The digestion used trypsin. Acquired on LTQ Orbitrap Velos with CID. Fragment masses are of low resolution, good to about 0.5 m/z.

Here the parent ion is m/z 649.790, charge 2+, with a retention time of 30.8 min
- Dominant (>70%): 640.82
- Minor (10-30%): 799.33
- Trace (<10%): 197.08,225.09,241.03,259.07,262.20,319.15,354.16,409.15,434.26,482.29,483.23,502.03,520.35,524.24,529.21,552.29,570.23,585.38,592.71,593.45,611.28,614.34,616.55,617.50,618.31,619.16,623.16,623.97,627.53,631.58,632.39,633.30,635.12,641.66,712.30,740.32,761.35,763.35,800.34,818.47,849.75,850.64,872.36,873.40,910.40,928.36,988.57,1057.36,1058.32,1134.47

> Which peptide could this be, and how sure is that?
QIEESTSDFDK (near certain, 99%)

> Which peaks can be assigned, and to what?
precursor-H2O^2 640.82 | y7 799.33 | y9 1057.36 | y8 928.36 | y6 712.30 | y5 611.28 | y3 409.15 | b8-H2O 872.36 | y4 524.24 | b4-NH3 483.23 | b3-NH3 354.16 | b10-H2O 1134.47 | y7 isotope 800.34 | y9 isotope 1058.32